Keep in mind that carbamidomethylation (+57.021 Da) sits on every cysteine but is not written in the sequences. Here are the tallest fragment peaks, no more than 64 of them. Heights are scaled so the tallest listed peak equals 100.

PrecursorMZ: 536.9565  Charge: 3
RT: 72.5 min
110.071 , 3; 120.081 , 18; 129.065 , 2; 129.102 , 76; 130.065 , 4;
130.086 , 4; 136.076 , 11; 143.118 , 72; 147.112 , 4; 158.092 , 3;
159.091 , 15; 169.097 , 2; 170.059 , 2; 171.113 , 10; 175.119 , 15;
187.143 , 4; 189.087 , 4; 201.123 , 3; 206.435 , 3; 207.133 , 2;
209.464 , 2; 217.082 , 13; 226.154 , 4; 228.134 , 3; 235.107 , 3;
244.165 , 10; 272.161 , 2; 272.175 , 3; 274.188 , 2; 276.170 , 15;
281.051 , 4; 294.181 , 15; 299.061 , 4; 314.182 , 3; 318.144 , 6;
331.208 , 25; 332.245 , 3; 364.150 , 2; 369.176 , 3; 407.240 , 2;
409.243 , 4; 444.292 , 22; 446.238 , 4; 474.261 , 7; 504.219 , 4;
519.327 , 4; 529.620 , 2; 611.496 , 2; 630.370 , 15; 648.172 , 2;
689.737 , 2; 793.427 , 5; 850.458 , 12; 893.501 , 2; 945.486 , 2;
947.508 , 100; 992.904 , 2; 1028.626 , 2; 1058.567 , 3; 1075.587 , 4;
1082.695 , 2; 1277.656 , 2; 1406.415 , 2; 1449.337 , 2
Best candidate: GLTDFKPGYWIGVR (confidence 0.99)
Elemental formula: C77H113N19O19; Taxon: Homo sapiens; Precursor neutral mass: 1607.848 Da
Matched peaks:
| m/z | ion |
|---|---|
| 175.12 | y1 +R |
| 274.19 | y2 +V |
| 331.21 | y3 +G |
| 444.29 | y4 +I |
| 630.37 | y5 +W |
| 793.43 | y6 +Y |
| 850.46 | y7 +G |
| 947.51 | y8 +P |
| 474.26 | y8 2+ |
| 171.11 | b2 +GL |
| 272.16 | b3 +T |
| 158.09 | y1-NH3 |
| 314.18 | y3-NH3 |
| 1058.57 | y9-NH3 |
| 369.18 | b4-H2O |
| 143.12 | a2 |
| 244.17 | a3 |
| 189.09 | int(TD-CO) |
| 217.08 | int(TD) |
| 226.15 | int(KP) |
| 276.17 | int(FK) |
| 318.14 | int(PGY) |
| 364.15 | int(TDF) |
| 446.24 | int(KPGY) |
| 120.08 | Imm-F |
| 136.08 | Imm-Y |
| 159.09 | Imm-W |

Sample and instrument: Taxonomy: Homo sapiens. Sample details: clinical group: histologically normal; time: adult; material: B cells; extract: basic reversed-phase peptide fractionation; method: basic reversed-phase fractionation, LTQ Orbitrap Elite; fraction: 05. The spectra were recorded with HCD fragmentation.